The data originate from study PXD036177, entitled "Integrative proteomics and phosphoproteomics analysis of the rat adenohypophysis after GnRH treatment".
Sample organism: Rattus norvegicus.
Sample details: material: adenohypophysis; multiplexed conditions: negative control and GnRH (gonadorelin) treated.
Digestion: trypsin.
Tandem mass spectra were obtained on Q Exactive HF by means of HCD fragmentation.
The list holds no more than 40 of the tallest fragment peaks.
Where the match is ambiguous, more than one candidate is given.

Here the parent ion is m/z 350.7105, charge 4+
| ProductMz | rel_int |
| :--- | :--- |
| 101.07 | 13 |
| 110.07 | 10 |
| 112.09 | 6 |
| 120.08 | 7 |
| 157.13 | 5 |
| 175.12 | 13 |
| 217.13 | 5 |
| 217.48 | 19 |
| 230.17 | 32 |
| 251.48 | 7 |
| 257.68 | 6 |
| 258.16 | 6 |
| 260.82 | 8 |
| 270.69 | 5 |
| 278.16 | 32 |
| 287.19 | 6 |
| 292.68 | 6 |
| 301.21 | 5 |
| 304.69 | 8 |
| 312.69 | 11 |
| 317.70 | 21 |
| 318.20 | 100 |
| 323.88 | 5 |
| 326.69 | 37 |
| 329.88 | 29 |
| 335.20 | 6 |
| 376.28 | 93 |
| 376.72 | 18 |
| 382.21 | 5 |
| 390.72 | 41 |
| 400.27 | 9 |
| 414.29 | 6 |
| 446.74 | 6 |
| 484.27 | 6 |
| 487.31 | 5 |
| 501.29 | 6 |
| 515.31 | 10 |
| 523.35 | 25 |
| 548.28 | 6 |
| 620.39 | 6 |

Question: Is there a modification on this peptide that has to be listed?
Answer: Yes. To report: a TMT 6/10/11-plex tag on the N-terminus and a TMT 6/10/11-plex tag on K7.

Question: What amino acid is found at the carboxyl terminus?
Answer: The residue is lysine (K).

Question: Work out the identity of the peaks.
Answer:
Q immonium: 101.07
H immonium: 110.07
R-NH3 immonium: 112.09
F immonium: 120.08
tag ion: 230.17
b2(2+): 258.16
b4(3+): 260.82
b3(2+): 326.69
y1: 376.28
b4-NH3(2+): 382.21
b4(2+): 390.72
y2: 523.35
y3: 620.39

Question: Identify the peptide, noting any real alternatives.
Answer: {"(tmt)-REHQPFK(tmt)": "98%"}

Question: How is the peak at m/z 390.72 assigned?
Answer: The ion at m/z 390.72 is b4(2+), corresponding to the first 4 residues (REHQ), charge 2+.

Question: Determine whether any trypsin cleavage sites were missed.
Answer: missed=1; after R1.

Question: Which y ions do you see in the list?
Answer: y1, y2 and y3.

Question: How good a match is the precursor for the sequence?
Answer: The deviation from the calculated m/z of 350.7107 is -0.6 ppm.